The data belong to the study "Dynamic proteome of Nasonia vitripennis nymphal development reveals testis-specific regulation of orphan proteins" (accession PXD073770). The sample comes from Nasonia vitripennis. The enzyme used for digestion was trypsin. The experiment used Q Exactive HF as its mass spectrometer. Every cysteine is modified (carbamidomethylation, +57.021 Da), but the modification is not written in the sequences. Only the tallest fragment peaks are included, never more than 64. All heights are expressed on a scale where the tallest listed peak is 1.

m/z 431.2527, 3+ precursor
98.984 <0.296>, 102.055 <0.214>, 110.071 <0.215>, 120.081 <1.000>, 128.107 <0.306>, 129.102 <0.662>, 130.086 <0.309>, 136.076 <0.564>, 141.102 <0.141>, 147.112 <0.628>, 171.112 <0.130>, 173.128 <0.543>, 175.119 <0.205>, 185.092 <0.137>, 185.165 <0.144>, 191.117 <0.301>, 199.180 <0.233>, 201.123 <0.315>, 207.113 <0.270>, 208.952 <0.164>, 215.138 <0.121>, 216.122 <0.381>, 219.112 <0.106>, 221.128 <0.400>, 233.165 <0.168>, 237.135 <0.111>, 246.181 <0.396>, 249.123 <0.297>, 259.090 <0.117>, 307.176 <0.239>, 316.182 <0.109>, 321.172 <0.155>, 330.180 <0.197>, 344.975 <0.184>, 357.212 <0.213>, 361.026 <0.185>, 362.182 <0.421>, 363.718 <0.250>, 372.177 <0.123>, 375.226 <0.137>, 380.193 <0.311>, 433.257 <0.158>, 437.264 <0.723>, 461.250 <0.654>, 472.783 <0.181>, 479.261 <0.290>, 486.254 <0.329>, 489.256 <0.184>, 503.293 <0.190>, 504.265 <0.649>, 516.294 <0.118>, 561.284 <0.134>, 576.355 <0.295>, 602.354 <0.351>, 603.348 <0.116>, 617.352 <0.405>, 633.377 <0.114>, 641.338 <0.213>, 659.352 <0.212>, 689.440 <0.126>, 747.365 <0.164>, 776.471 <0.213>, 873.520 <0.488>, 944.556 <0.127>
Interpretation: VTFAPSIGMIKK (99%)
Mass error: -0.5 ppm | Cleavages seen: 7 of 11 | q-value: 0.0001
Matched peaks: imm. F 120.081, y1-H2O 129.102, y1-NH3 130.086, y1 147.112, a2 173.128, b2 201.123, b3-H2O 330.180, y8²⁺ 437.264, y9²⁺ 472.783, y5 576.355, y6 689.440, y7 776.471, y8 873.520, y9 944.556
Further peaks fit a co-eluting peptide: ELHVPTLEEVK, 3+, precursor 431.91. Ions: y2 246.181, b3 380.193, b4 479.261, y4 504.265, y5 617.352